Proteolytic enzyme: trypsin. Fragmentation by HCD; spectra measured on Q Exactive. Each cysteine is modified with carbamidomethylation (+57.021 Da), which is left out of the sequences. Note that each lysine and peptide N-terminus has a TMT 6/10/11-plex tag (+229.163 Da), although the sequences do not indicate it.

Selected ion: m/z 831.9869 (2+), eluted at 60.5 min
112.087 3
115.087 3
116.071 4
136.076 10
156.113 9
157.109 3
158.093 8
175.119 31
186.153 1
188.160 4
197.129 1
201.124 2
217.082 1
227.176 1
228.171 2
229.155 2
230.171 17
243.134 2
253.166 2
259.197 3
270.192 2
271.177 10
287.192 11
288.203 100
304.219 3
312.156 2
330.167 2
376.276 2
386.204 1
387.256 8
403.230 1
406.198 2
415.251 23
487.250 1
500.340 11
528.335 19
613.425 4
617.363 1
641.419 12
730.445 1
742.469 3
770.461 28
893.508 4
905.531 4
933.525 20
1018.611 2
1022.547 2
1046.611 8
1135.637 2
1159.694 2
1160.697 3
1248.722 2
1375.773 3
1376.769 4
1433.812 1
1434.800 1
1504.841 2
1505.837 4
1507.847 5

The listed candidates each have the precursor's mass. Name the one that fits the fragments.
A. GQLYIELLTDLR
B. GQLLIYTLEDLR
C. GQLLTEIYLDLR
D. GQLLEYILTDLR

D
Series b and y, matched ions: 15 for A, 13 for B, 13 for C and 19 for D.

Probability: 99%
Matched peaks:
112.087 → Imm-R-NH3
136.076 → Imm-Y
157.109 → y1-H2O+
158.093 → y1-NH3+
175.119 → y1+
217.082 → int. TD
227.176 → int. LL
230.171 → intact tag
243.134 → int. LE
259.197 → a1+
270.192 → y2-H2O+
271.177 → y2-NH3+
287.192 → b1+
288.203 → y2+
312.156 → int. LTD-H2O
330.167 → int. LTD
386.204 → y3-NH3+
387.256 → a2+
403.230 → y3+
406.198 → int. LEY
415.251 → b2+
487.250 → y4-NH3+
500.340 → a3+
528.335 → b3+
613.425 → a4+
617.363 → y5+
641.419 → b4+
730.445 → y6+
742.469 → a5+
770.461 → b5+
893.508 → y7+
905.531 → a6+
933.525 → b6+
1018.611 → a7+
1022.547 → y8+
1046.611 → b7+
1135.637 → y9+
1159.694 → b8+
1160.697 → b8+ iso1
1248.722 → y10+
1375.773 → b10+
1376.769 → y11+